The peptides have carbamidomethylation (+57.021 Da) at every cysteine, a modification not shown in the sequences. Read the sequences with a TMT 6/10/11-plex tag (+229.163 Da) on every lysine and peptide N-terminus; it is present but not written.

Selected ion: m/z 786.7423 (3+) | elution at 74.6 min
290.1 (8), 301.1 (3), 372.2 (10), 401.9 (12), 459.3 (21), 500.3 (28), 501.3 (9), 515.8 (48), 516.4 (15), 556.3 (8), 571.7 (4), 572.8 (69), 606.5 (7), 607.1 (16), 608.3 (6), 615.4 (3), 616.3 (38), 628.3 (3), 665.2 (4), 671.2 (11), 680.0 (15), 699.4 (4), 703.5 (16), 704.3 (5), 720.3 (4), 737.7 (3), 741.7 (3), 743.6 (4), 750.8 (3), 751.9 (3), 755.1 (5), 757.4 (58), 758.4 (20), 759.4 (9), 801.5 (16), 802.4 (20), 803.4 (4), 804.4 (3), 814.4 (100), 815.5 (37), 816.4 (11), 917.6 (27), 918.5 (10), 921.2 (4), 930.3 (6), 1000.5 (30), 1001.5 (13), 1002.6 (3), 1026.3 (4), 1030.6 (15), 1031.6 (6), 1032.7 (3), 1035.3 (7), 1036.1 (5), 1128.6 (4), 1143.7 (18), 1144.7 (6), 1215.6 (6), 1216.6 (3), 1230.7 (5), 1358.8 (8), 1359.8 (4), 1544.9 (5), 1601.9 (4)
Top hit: AAPSFVDLLSQWGPCPLDR
Assignment confidence: 99%
Lower-ranked matches: none
Molecular formula: C104[13C]4H165N26[15N]O30S | Calculated monoisotopic mass: 2357.2041 Da | Error: +0.4 ppm | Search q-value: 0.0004 | Protein: Tr-type G domain-containing protein (PECAL_3P12830, A0A8J2WWJ5) | Position in protein: 431-449 | Species: Pelagomonas calceolata | Precursor neutral mass: 2357.205 Da | Order taken from the database: P3-F5, P14-C15, P16-L17, D18-R19
Explained peaks:
290.1  y2
500.3  y4
757.4  y6
814.4  y7
1000.5  y8
1128.6  y9
1215.6  y10
301.1  b1
372.2  b2
703.5  b5
802.4  b6
401.9  b6(2+)
917.6  b7
459.3  b7(2+)
1030.6  b8
515.8  b8(2+)
1143.7  b9
572.8  b9(2+)
1230.7  b10
616.3  b10(2+)
1358.8  b11
680.0  b11(2+)
1544.9  b12
1601.9  b13
801.5  b13(2+)
1035.3  b17(2+)
607.1  b10-H2O(2+)
671.2  b11-H2O(2+)
921.2  b15-H2O(2+)
501.3  y4 isotope
704.3  b5 isotope
758.4  y6 isotope
803.4  b6 isotope
815.5  y7 isotope
918.5  b7 isotope
1001.5  y8 isotope
1031.6  b8 isotope
1144.7  b9 isotope
1216.6  y10 isotope
1359.8  b11 isotope

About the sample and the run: The analysed material came from Pelagomonas calceolata. Digestion of the proteins employed trypsin. The measurements used LTQ Orbitrap Velos as the mass spectrometer and CID for fragmentation. Fragment tolerance: 0.5 m/z.